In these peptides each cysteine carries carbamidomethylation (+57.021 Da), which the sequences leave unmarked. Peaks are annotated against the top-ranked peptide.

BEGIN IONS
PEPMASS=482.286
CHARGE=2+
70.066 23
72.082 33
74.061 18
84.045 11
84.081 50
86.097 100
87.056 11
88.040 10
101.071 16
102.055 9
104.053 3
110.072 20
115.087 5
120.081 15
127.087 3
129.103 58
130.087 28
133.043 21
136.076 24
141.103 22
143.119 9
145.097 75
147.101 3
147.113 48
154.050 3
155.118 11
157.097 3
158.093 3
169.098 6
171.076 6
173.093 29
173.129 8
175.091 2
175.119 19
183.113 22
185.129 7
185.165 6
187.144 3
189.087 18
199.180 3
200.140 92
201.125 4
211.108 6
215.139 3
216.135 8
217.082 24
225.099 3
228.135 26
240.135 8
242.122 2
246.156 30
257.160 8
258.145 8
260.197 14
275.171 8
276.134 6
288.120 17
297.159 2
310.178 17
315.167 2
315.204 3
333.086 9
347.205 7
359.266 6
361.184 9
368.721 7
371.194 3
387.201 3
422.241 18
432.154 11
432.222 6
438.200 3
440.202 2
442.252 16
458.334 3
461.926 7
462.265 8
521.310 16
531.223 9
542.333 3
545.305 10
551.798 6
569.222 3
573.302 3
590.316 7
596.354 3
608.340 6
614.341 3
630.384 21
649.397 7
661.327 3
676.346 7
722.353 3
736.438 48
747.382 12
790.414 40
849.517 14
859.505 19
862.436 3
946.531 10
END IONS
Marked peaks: 147.113 (y1 +K); 275.171 (y2 +Q); 422.241 (y3 +F); 521.310 (y4 +V); 649.397 (y5 +K); 736.438 (y6 +S); 368.721 (y6(2+)); 849.517 (y7 +L); 228.135 (b2 +NL); 315.167 (b3 +S); 542.333 (b5 +KV); 129.103 (y1-H2O); 130.087 (y1-NH3); 257.160 (y2-H2O); 258.145 (y2-NH3); 211.108 (b2-NH3); 297.159 (b3-H2O); 87.056 (a1); 200.140 (a2); 315.204 (int. SKV); 72.082 (immonium V); 84.045 (immonium Q-NH3); 84.081 (immonium K-NH3); 86.097 (immonium L/I); 101.071 (immonium Q); 120.081 (immonium F)
Peptide call: NLSKVFQK (confidence 99%)
Mods: none; Explained intensity: 45%; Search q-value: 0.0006; Source protein: Biotin carboxylase (SMACR_09567, A0A8S8ZG96); Residues: 872-879; Organism: Sordaria macrospora

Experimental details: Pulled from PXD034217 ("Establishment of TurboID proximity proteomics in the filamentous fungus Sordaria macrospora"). The sample is from Sordaria macrospora. Conditions of this sample: material: mycelium; medium: Sordaria Westergaard's medium with 50 nM biotin and 40 mg/L arginine; time: 4 days growth; treatment: biotin boost 10 µM, 30 min; extract: biotin affinity purification (Strep-Tactin). The peptides result from digestion with trypsin. Data were collected on Q Exactive HF. Peaks come from MaxQuant's processed lists, in which most multiply charged fragments are given as 1+.